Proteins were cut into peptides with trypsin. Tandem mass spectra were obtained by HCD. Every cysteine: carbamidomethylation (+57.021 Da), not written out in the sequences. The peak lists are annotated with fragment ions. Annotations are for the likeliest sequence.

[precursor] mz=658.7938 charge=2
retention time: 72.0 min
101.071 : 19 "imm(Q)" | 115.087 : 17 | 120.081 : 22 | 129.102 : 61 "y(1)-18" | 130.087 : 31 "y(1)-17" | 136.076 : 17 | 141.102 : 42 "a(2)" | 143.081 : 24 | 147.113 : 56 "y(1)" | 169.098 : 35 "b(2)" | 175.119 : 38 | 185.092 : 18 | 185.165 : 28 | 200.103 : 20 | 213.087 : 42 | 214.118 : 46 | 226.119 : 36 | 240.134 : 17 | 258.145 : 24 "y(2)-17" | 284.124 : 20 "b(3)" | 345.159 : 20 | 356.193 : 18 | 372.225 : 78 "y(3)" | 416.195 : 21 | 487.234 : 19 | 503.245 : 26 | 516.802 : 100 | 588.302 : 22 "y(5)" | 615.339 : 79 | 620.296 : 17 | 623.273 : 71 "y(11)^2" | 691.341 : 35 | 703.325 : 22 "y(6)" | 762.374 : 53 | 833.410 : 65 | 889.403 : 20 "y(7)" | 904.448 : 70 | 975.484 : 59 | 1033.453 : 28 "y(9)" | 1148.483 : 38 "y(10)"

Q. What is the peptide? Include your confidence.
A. APDGSWDSEPQK, 99%